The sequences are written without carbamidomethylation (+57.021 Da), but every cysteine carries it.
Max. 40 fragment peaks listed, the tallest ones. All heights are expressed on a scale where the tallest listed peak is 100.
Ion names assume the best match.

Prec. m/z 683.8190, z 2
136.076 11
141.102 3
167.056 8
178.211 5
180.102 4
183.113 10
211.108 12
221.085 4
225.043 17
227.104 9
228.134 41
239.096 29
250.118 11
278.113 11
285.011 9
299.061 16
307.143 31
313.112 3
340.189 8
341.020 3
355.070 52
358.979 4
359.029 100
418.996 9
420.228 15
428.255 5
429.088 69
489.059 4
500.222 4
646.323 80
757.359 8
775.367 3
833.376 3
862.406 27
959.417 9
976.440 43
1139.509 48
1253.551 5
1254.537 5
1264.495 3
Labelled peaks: [(136.08, "Y immonium"), (211.11, "b2-NH3"), (227.10, "internal EP"), (228.13, "b2"), (250.12, "internal NY-CO"), (278.11, "internal NY"), (307.14, "y2"), (340.19, "internal PEI"), (420.23, "y3"), (646.32, "y5"), (757.36, "y6-H2O"), (775.37, "y6"), (862.41, "y7"), (959.42, "y8-NH3"), (976.44, "y8"), (1139.51, "y9"), (1253.55, "y10")]
Assignment: INYNSEPEICK
Reliability: 99%
Theoretical neutral mass: 1365.6235 Da | Precursor error: -0.0 ppm | Explained intensity: 50% | Cleavages seen: 8 of 10 | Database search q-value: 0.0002 | From protein: tRNA(His) guanylyltransferase (LOC113493474, A0A7E5VG56) | Protein positions: 216-226 | Taxon: Trichoplusia ni | Measured neutral mass: 1365.623 Da | Order taken from the database: P7-E8, C10-K11

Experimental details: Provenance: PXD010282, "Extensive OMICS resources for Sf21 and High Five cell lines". Organisms in this study: Spodoptera frugiperda and Trichoplusia ni. Sample conditions: strain: High Five; material: cells; extract: tryptic peptides, high pH reversed-phase prefractionated; method: MaxQuant Andromeda peak list, HCD FTMS. The enzyme used for digestion was trypsin. These are deconvoluted peaks, so an ion of higher charge, the precursor included, can appear at its 1+ m/z.